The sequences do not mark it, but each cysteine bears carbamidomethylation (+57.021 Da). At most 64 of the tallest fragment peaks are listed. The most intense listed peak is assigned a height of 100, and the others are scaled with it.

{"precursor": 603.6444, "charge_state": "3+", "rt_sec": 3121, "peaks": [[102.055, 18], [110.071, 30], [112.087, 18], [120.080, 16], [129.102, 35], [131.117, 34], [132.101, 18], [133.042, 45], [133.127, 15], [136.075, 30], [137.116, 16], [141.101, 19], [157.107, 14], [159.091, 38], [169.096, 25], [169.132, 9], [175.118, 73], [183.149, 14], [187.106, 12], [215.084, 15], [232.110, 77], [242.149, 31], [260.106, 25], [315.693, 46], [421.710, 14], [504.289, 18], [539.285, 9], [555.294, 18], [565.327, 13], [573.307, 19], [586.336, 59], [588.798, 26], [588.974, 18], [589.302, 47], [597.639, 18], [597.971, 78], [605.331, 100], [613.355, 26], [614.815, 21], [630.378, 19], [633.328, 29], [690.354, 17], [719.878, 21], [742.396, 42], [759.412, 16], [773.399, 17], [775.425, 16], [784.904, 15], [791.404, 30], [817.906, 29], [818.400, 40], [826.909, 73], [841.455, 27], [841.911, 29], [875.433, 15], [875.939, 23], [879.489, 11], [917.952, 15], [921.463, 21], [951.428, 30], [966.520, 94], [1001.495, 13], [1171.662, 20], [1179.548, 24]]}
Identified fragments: y1 at 175.118, y4 at 630.378, y4^2+ at 315.693, y5 at 759.412, y9^2+ at 588.798, y13^2+ at 826.909, b4 at 504.289, b5 at 633.328, b6 at 690.354, b7 at 791.404, b8 at 951.428, b10 at 1179.548, b13^2+ at 817.906, y1-H2O at 157.107, y4-NH3 at 613.355, y5-NH3 at 742.396, y6-NH3 at 841.455, y7-NH3 at 1001.495, y13-NH3^2+ at 818.400, b7-H2O at 773.399, parent-H2O^3+ at 597.639, parent-NH3^3+ at 597.971, int CV-CO at 232.110, int CV at 260.106, immonium E at 102.055, immonium R-NH3 at 112.087, immonium C(cam) at 133.042, immonium Y at 136.075, immonium W at 159.091
Leading candidate: RAYLEGTCVEWLRR (confident)
Modifications: only the fixed ones | Intensity explained: 52% | Bond coverage: 9 of 13 | Source protein: HLA class I histocompatibility antigen, C alpha chain (HLA-C, P10321) | Position in protein: 181-194 | Protein's organism: Homo sapiens | Observed mass: 1807.911 Da | Residues the ladder does not order: A2-L4, W11-R13

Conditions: Taxon: Homo sapiens. The method of fragmentation was HCD.